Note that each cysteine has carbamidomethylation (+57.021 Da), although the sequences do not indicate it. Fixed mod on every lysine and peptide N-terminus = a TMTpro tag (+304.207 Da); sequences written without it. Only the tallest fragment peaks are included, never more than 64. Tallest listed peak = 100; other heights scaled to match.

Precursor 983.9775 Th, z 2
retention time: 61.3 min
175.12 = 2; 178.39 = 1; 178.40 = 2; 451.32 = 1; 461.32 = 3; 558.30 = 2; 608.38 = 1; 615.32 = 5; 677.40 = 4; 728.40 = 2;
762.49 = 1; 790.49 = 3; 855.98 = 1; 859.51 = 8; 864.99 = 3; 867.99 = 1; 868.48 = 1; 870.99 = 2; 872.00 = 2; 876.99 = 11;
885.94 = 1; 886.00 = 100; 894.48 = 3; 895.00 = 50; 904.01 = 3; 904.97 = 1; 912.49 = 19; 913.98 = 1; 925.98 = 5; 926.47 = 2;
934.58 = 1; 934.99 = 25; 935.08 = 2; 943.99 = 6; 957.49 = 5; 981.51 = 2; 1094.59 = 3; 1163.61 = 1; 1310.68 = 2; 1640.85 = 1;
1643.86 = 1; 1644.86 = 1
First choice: RFS[Phospho]LS[Phospho]PSLGPQASR
Confidence: 0.99
Competing matches: none found
Chemical formula: C73[13C]7H134N22[15N]2O29P2; Error: +0.3 ppm; Matched intensity: 26%; Cleavages seen: 7 of 13; Organism: Homo sapiens; Neutral mass: 1965.940 Da; Order not shown by the fragments: S3-S5, P6-S7, P10-S13
Fragment assignments:
175.12 = 2 y1; 178.39 = 1 ?; 178.40 = 2 ?; 451.32 = 1 ?; 461.32 = 3 b1; 558.30 = 2 y5; 608.38 = 1 b2; 615.32 = 5 y6; 677.40 = 4 b3-H3PO4; 728.40 = 2 y7;
762.49 = 1 ?; 790.49 = 3 b4-H3PO4; 855.98 = 1 ?; 859.51 = 8 ?; 864.99 = 3 ?; 867.99 = 1 ?; 868.48 = 1 ?; 870.99 = 2 ?; 872.00 = 2 ?; 876.99 = 11 ?;
885.94 = 1 ?; 886.00 = 100 ?; 894.48 = 3 y9-H2O; 895.00 = 50 ?; 904.01 = 3 ?; 904.97 = 1 ?; 912.49 = 19 y9; 913.98 = 1 ?; 925.98 = 5 ?; 926.47 = 2 ?;
934.58 = 1 ?; 934.99 = 25 precursor-H3PO4++; 935.08 = 2 ?; 943.99 = 6 ?; 957.49 = 5 b5-H3PO4; 981.51 = 2 y10-H3PO4; 1094.59 = 3 y11-H3PO4; 1163.61 = 1 ?; 1310.68 = 2 ?; 1640.85 = 1 ?;
1643.86 = 1 ?; 1644.86 = 1 ?

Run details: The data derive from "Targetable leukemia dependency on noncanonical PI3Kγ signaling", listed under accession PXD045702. Species sampled: Homo sapiens. The sample: extract: phosphopeptide enrichment (Fe-NTA). Proteolytic enzyme: trypsin. Fragmentation: HCD; instrument: Orbitrap Fusion Lumos.